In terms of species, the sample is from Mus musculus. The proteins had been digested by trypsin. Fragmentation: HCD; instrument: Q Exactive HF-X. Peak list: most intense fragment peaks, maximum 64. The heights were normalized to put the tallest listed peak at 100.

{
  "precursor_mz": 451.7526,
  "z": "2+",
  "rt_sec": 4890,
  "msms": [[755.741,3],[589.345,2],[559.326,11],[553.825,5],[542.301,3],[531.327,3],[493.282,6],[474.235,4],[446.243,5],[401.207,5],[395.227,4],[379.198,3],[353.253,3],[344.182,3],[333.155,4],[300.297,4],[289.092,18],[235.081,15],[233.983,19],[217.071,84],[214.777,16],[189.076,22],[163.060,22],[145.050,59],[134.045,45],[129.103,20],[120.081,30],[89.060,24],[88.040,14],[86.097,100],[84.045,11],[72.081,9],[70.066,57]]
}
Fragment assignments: {"immonium L/I": 86.097, "immonium P": 70.066, "y(1)": 134.045, "immonium F": 120.081, "immonium D": 88.040, "immonium Q-NH3": 84.045, "b(5)": 559.326, "y(4)": 401.207, "internal-IFQG": 446.243, "internal-FQG": 333.155, "a(5)": 531.327, "y(3)": 344.182, "b(5)-NH3": 542.301}
Peptide: LIFQGPLD
Reliability: 90%
Precursor mass error: -0.3 ppm; Matched intensity: 46%